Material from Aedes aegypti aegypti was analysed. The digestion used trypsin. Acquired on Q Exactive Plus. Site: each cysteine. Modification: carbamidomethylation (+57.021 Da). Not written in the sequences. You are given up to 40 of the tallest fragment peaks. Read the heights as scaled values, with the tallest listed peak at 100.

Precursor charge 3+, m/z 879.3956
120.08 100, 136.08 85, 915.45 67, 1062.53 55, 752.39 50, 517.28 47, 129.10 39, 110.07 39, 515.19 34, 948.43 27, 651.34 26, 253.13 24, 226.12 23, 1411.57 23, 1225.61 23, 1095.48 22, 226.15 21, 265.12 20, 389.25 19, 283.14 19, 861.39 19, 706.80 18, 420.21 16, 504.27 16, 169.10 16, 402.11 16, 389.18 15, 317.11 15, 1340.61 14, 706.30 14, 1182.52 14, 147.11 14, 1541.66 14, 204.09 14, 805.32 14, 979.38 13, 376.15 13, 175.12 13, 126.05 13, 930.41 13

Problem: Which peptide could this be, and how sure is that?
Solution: KPQYPSCSFSNDYFYTFDNKK
Conf.: almost certain, 99%

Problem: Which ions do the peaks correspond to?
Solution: 120.08 [immonium F] | 136.08 [immonium Y] | 915.45 [y(7)] | 1062.53 [y(8)] | 752.39 [y(6)] | 517.28 [b(4)] | 129.10 [y(1)-H2O] | 948.43 [b(8)] | 651.34 [y(5)] | 226.12 [int PQ] | 1411.57 [b(12)] | 1225.61 [y(9)] | 1095.48 [b(9)] | 226.15 [b(2)] | 265.12 [int YT] | 389.25 [y(3)] | 861.39 [b(7)] | 706.80 [b(12)²⁺ M+1] | 504.27 [y(4)] | 169.10 [b(3)-NH3²⁺] | 389.18 [int PQY] | 317.11 [int SND] | 1340.61 [y(10)] | 706.30 [b(12)²⁺] | 1182.52 [b(10)] | 147.11 [y(1)] | 1541.66 [y(12)] | 930.41 [b(8)-H2O]

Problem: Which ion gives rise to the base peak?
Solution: The ion immonium F gives the peak at m/z 120.08; it corresponds to the immonium ion of phenylalanine.

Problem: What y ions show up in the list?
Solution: y1, y3, y4, y5, y6, y7, y8, y9, y10 and y12.